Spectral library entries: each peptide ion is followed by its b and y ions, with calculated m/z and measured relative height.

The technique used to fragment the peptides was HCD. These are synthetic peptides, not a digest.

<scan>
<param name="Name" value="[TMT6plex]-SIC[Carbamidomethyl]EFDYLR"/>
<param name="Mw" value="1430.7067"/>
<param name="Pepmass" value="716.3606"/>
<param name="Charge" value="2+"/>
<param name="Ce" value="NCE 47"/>
<masses>175.119 288.203 317.202 430.286 451.266 566.293 590.317 713.362 719.360 842.404 866.428 981.455 1002.435 1115.519</masses>
<heights>100 12 57 34 63 4 23 7 26 2 4 20 2 1</heights>
<ann>"y1" "y2" "b1" "b2" "y3" "y4" "b3" "y5" "b4" "y6" "b5" "b6" "y7" "y8"</ann>
</scan>

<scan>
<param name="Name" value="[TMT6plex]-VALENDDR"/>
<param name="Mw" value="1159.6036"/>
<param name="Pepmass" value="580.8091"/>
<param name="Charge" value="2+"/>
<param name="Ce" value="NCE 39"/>
<masses>175.119 290.146 329.239 400.276 405.173 513.360 519.216 642.402 648.258 756.445 761.342 832.380 871.472 986.499</masses>
<heights>71 100 30 34 2 23 10 19 3 6 4 15 25 10</heights>
<ann>"y1" "y2" "b1" "b2" "y3" "b3" "y4" "b4" "y5" "b5" "y6" "y7" "b6" "b7"</ann>
</scan>

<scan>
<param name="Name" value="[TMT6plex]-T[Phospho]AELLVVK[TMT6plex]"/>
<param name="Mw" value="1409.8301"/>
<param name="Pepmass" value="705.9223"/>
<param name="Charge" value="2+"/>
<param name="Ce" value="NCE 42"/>
<masses>376.276 411.184 475.344 482.221 574.413 611.264 687.497 724.348 800.581 837.432 929.623 936.500 1000.660</masses>
<heights>100 17 78 3 50 12 30 7 14 5 6 2 10</heights>
<ann>"y1" "b1" "y2" "b2" "y3" "b3" "y4" "b4" "y5" "b5" "y6" "b6" "y7"</ann>
</scan>

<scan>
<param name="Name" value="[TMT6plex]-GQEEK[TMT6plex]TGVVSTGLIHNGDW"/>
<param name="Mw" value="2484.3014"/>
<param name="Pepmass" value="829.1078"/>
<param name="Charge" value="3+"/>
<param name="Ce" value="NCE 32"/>
<masses>205.097 320.124 491.188 515.800 544.293 566.324 594.835 628.247 644.369 673.335 693.903 737.419 741.331 787.943 816.454 872.996 929.538 998.067 1012.485 1099.517</masses>
<heights>5 3 5 8 6 6 9 38 27 5 33 17 8 11 84 100 70 8 3 3</heights>
<ann>"y1" "y2" "y4" "b5²⁺" "b3" "b6²⁺" "b7²⁺" "y5" "b8²⁺" "b4" "b9²⁺" "b10²⁺" "y6" "b11²⁺" "b12²⁺" "b13²⁺" "b14²⁺" "b15²⁺" "y9" "y10"</ann>
</scan>

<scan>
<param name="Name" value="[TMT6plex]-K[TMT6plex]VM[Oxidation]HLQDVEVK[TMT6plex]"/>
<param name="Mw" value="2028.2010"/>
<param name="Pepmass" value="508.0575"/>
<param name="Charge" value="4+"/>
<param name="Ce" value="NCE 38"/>
<masses>294.218 324.202 343.752 361.896 376.276 404.583 417.270 442.925 475.344 475.948 485.799 542.341 604.387 606.370 663.884 703.455 713.418 777.939 818.482 833.532 946.541</masses>
<heights>2 14 6 5 100 16 25 70 86 2 85 33 78 8 42 14 7 6 20 2 3</heights>
<ann>"b1²⁺" "b4³⁺" "b2²⁺" "b5³⁺" "y1" "b6³⁺" "b3²⁺" "b7³⁺" "y2" "b8³⁺" "b4²⁺" "b5²⁺" "y3" "b6²⁺" "b7²⁺" "y4" "b8²⁺" "b9²⁺" "y5" "b3" "y6"</ann>
</scan>

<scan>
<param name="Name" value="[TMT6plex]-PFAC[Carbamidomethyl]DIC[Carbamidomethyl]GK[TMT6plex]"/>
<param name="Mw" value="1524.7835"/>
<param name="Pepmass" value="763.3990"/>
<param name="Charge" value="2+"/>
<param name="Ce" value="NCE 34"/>
<masses>327.223 376.276 433.297 474.291 545.328 593.328 705.359 706.412 820.386 933.470 981.469 1052.507 1093.501 1150.522 1199.575</masses>
<heights>6 37 41 57 45 67 18 85 100 23 24 22 9 4 10</heights>
<ann>"b1" "y1" "y2" "b2" "b3" "y3" "b4" "y4" "b5" "b6" "y6" "y7" "b7" "b8" "y8"</ann>
</scan>

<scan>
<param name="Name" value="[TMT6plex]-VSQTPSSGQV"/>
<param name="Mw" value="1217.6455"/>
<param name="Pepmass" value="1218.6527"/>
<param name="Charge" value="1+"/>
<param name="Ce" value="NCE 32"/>
<masses>246.145 329.239 390.198 416.271 477.230 544.329 574.283 645.377 675.331 742.430 803.389 829.462 890.421 916.494 973.515 1101.574</masses>
<heights>1 28 2 20 1 58 45 100 11 1 1 13 3 14 9 17</heights>
<ann>"y2" "b1" "y4" "b2" "y5" "b3" "y6" "b4" "y7" "b5" "y8" "b6" "y9" "b7" "b8" "b9"</ann>
</scan>

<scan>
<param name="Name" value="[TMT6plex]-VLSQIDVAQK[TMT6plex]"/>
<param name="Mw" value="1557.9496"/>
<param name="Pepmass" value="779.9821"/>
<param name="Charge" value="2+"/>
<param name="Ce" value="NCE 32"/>
<masses>329.239 376.276 442.323 504.334 529.355 575.371 657.413 674.440 770.497 789.467 885.524 902.551 984.593 1030.609 1055.630 1117.641 1183.688 1230.725</masses>
<heights>92 100 62 38 31 54 46 77 31 46 85 31 46 15 23 46 23 46</heights>
<ann>"b1" "y1" "b2" "y2" "b3" "y3" "b4" "y4" "b5" "y5" "b6" "y6" "b7" "y7" "b8" "y8" "b9" "y9"</ann>
</scan>

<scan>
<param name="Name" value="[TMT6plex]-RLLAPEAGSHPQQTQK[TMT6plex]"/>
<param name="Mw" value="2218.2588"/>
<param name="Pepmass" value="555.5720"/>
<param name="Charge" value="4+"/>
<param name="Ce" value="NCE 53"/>
<masses>193.639 250.181 306.723 342.242 376.276 386.271 390.768 455.290 490.808 499.355 504.334 519.319 562.835 605.382 612.439 683.477 733.441 780.529 861.499 909.572 958.552 980.609 1037.630 1124.662</masses>
<heights>32 8 11 18 100 45 23 92 34 12 40 59 17 39 19 22 12 2 3 20 3 4 8 5</heights>
<ann>"b1²⁺" "b2²⁺" "b3²⁺" "b4²⁺" "y1" "b1" "b5²⁺" "b6²⁺" "b7²⁺" "b2" "y2" "b8²⁺" "b9²⁺" "y3" "b3" "b4" "y4" "b5" "y5" "b6" "y6" "b7" "b8" "b9"</ann>
</scan>